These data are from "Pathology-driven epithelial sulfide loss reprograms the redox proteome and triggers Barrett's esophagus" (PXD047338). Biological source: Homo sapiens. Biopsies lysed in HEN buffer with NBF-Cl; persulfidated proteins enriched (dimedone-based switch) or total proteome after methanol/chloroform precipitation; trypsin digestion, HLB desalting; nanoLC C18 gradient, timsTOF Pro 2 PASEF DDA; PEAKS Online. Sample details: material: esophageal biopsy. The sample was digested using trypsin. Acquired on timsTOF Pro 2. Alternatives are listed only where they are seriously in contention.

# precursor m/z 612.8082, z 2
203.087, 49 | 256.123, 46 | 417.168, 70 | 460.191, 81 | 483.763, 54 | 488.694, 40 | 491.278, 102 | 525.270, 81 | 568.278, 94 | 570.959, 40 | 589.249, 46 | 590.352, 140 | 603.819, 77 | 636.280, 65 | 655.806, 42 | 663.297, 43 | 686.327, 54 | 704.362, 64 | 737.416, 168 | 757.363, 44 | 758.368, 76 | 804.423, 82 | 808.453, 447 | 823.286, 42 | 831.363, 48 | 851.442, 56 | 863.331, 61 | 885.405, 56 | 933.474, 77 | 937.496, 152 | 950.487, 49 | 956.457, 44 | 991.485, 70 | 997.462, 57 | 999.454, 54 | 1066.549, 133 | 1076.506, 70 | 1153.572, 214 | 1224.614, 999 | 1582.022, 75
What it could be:
1. ASEEAFVKESK, probability 0.99
Modified residues: none; Molecular formula: C53H85N13O20; Theoretical neutral mass: 1223.6034 Da; Bonds covered: 8 of 10; Source protein: Clathrin light chain B (CLTB, P09497); Organism: Homo sapiens; Observed mass: 1223.602 Da; Residues the ladder does not order: K8-E9, S10-K11
Marked peaks: y4 (491.278) | y5 +V (590.352) | y6 +F (737.416) | y7 +A (808.453) | y8 +E (937.496) | y9 +E (1066.549) | y10 +S (1153.572) | b4 (417.168) | b9 (991.485) | y9-NH3^2 (525.270) | y10-H2O^2 (568.278) | parent (1224.614)